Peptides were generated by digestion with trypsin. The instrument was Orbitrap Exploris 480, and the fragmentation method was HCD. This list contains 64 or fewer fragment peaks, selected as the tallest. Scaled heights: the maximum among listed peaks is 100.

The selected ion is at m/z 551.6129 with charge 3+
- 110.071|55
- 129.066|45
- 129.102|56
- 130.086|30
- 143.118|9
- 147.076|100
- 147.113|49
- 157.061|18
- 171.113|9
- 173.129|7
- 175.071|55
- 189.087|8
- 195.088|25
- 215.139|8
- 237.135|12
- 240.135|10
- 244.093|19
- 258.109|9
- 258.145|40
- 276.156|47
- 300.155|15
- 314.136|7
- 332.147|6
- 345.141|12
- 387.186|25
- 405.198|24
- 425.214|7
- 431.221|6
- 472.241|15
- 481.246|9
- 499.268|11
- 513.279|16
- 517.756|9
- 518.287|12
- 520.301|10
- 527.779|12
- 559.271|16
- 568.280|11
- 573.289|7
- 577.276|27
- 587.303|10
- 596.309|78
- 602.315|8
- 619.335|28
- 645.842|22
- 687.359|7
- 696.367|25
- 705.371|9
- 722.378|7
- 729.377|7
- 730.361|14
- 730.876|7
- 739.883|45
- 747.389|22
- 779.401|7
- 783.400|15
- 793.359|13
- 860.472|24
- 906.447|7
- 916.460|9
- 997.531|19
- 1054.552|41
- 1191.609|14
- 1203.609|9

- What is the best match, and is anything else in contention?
  SSSTVHGHLQTIEEK (firm, 99%)

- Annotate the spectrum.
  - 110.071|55 [imm. H]
- 129.066|45 [n/a]
- 129.102|56 [y1-18]
- 130.086|30 [y1-17]
- 143.118|9 [n/a]
- 147.076|100 [a2]
- 147.113|49 [y1]
- 157.061|18 [b2-18]
- 171.113|9 [n/a]
- 173.129|7 [n/a]
- 175.071|55 [b2]
- 189.087|8 [ST internal]
- 195.088|25 [HG internal]
- 215.139|8 [TI internal]
- 237.135|12 [VH internal]
- 240.135|10 [n/a]
- 244.093|19 [b3-18]
- 258.109|9 [n/a]
- 258.145|40 [y2-18]
- 276.156|47 [y2]
- 300.155|15 [n/a]
- 314.136|7 [n/a]
- 332.147|6 [HGH internal]
- 345.141|12 [b4-18]
- 387.186|25 [y3-18]
- 405.198|24 [y3]
- 425.214|7 [STVH internal]
- 431.221|6 [n/a]
- 472.241|15 [QTIE internal]
- 481.246|9 [n/a]
- 499.268|11 [y8^2]
- 513.279|16 [n/a]
- 517.756|9 [b10^2]
- 518.287|12 [y4]
- 520.301|10 [n/a]
- 527.779|12 [y9^2]
- 559.271|16 [b11-18^2]
- 568.280|11 [b11^2]
- 573.289|7 [n/a]
- 577.276|27 [n/a]
- 587.303|10 [y10-18^2]
- 596.309|78 [y10^2]
- 602.315|8 [n/a]
- 619.335|28 [y5]
- 645.842|22 [y11^2]
- 687.359|7 [y12-18^2]
- 696.367|25 [y12^2]
- 705.371|9 [n/a]
- 722.378|7 [n/a]
- 729.377|7 [y6-18]
- 730.361|14 [y6-17]
- 730.876|7 [y13-18^2]
- 739.883|45 [y13^2]
- 747.389|22 [y6]
- 779.401|7 [n/a]
- 783.400|15 [y14^2]
- 793.359|13 [b8]
- 860.472|24 [y7]
- 906.447|7 [b9]
- 916.460|9 [n/a]
- 997.531|19 [y8]
- 1054.552|41 [y9]
- 1191.609|14 [y10]
- 1203.609|9 [n/a]

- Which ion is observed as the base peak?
  The ion at m/z 147.076 is a2, corresponding to the first 2 residues (SS), charge 1+, minus CO.

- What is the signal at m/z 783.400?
  The peak at m/z 783.400 is the ion y14^2, which here means the last 14 residues (SSTVHGHLQTIEEK), charge 2+.

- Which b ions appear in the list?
  b2, b8, b9, b10 and b11.